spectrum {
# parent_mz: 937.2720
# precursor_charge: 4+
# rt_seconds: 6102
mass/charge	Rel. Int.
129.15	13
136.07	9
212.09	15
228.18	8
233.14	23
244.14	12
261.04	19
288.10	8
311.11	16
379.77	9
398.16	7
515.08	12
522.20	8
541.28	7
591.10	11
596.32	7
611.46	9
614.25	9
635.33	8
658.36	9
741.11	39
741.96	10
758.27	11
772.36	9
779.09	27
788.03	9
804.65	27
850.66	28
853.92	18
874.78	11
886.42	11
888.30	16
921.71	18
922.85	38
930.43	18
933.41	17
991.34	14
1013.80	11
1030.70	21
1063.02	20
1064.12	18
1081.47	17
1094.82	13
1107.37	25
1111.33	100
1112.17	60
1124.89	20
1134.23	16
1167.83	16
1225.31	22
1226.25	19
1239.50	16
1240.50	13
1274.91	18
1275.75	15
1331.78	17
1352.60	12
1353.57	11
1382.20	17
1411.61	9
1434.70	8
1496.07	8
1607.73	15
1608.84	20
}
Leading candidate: IFSPNVVNLTLVDLPGMTKVPVGDQPKDIEIQIR
Estimated confidence: 99%
Modified residues: none
Molecular formula: C169H281N43O50S
Calculated mass: 3745.0488 Da
Cleavages seen: 13 of 33
Residues the ladder does not order: I1-F2, S3-L9, T10-L11, G16-K19, P21-V22, G23-D24, Q25-K27, D28-Q32, I33-R34
Peaks accounted for:
- a2, 233.14
- b2, 261.04
- y2, 288.10
- y3-H2O, 398.16
- b5-H2O, 541.28
- y5 or b6, 658.36
- y20^3, 741.11
- y21^3, 779.09
- y14^2, 804.65
- y15^2, 853.92
- y7, 886.42
- y25^3, 921.71
- y19^2, 1063.02
- y20^2, 1111.33
- y21^2, 1167.83
- y22^2, 1225.31
- y10, 1239.50
- y10+i, 1240.50
- y23^2, 1274.91
- y25^2, 1382.20
- y12, 1411.61
- y14, 1607.73

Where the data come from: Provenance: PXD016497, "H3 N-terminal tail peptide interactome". Source species: Xenopus laevis. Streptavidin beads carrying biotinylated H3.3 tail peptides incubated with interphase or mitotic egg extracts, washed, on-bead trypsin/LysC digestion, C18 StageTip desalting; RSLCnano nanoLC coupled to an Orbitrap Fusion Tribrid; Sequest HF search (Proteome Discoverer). The sample: material: egg extract; extract: biotinylated H3.3 N-terminal tail peptide pull-down, streptavidin beads. Digestion protease: trypsin. MS/MS fragmentation: HCD. MS2 resolution: low (0.5 m/z tolerance).